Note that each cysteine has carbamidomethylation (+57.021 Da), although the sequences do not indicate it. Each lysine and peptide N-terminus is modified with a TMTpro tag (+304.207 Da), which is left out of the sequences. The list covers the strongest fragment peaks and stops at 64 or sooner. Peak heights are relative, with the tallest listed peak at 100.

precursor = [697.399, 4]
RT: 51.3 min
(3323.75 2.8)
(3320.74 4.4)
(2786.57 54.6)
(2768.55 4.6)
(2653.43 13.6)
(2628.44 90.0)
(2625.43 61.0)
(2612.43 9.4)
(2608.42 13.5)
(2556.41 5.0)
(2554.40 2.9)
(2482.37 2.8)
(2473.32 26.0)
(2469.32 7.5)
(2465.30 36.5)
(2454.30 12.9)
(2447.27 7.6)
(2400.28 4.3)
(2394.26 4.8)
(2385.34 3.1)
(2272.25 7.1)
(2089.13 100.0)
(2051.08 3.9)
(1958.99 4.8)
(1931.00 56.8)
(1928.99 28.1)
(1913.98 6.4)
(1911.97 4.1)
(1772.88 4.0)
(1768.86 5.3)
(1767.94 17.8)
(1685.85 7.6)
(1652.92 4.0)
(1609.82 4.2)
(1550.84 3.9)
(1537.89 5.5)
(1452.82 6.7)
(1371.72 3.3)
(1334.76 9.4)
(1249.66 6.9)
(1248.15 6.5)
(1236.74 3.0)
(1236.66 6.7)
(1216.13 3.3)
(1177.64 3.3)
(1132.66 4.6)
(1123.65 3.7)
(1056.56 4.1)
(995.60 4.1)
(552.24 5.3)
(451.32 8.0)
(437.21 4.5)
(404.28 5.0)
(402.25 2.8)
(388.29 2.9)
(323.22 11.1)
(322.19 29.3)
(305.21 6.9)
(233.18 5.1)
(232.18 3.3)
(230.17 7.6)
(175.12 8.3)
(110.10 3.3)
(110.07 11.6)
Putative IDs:
1. KQEELTDEEKEIINR (fairly confident, 90%)
Chemical formula: C102[13C]21H207N25[15N]6O40
Matched intensity: 14%
From protein: Rabphilin-3A (Rph3a, P47709)
Residues: 42-56
Species: Rattus norvegicus
Stretches of unproven order: K1-E4, T6-D7, E8-E11, I13-N14
Interpreted peaks: 175.12 = y1 | 305.21 = intact tag | 402.25 = y3 | 1123.65 = b4 | 1236.74 = b5 | 1334.76 = y8 | 1452.82 = b7 | 1550.84 = y10 | 2272.25 = b11 | 2385.34 = b12 | 2786.57 = p

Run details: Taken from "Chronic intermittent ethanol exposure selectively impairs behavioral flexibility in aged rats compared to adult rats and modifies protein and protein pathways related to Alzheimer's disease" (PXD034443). In terms of species, the sample is from Rattus norvegicus. Experimental condition: material: hippocampus; time: aged (70 weeks old at start); tmt mix: ethanol gavage and water gavage rats; fraction: 20. The peptides result from digestion with trypsin. Mass spectrometer: Q Exactive HF.